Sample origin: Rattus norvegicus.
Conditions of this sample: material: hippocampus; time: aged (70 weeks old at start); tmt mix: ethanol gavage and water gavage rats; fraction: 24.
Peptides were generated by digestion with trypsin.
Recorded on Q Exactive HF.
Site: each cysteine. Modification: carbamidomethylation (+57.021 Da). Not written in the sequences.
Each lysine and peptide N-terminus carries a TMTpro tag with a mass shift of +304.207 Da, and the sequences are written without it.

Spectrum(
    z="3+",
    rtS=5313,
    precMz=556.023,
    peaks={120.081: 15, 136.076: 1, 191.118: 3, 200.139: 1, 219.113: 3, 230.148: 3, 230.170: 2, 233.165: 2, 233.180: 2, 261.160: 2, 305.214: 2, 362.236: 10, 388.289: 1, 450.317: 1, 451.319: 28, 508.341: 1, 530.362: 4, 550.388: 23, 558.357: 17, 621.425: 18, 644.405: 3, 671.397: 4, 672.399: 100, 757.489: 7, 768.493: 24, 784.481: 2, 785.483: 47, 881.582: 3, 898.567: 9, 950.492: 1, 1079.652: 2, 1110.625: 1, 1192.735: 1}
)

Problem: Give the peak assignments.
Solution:
451.319,y(1)
550.388,y(2)
621.425,y(3)
768.493,y(4)
881.582,y(5)
362.236,b(1)
558.357,b(3)
672.399,b(4)
785.483,b(5)
898.567,b(6)
644.405,y(9)-NH3 2+
530.362,a(3)
757.489,a(5)
191.118,int. FA-CO
219.113,int. FA
233.165,int. IF-CO
261.160,int. IF
120.081,imm. F
305.214,tag ion

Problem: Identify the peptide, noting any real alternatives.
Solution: GPVNIIFAVK
Certainty: confident, 99%

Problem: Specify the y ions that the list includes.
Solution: y1, y2, y3, y4 and y5.